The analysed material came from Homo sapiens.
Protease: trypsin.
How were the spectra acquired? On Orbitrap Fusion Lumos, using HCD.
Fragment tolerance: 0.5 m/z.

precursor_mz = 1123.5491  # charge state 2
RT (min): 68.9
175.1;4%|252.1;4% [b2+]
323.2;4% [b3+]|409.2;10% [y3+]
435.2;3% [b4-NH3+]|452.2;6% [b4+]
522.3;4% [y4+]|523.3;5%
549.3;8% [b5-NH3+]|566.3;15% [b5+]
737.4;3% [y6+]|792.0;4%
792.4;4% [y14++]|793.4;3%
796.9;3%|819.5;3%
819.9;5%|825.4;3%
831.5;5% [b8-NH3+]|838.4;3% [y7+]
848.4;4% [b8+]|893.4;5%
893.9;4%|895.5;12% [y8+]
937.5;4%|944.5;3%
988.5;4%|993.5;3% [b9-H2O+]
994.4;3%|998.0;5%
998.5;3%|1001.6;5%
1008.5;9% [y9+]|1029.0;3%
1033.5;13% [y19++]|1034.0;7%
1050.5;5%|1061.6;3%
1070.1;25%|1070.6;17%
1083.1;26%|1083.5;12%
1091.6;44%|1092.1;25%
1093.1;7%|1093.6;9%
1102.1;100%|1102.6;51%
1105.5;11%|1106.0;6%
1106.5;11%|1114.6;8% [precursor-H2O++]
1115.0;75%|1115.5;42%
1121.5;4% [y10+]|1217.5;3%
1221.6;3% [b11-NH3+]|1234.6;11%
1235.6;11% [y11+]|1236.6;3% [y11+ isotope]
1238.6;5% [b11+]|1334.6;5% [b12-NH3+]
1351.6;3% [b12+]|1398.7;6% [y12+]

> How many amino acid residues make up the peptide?
A total of 20 residues.

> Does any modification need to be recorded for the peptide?
Yes. The peptide carries the following: carbamylation on the N-terminus and oxidation on M18.

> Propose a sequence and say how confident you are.
(carb)-HAAENPGKYNILGTNTIM(ox)DK (confidence 85%)

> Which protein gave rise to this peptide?
Heterogeneous nuclear ribonucleoprotein U (HNRNPU, Q00839), residues 517 to 536.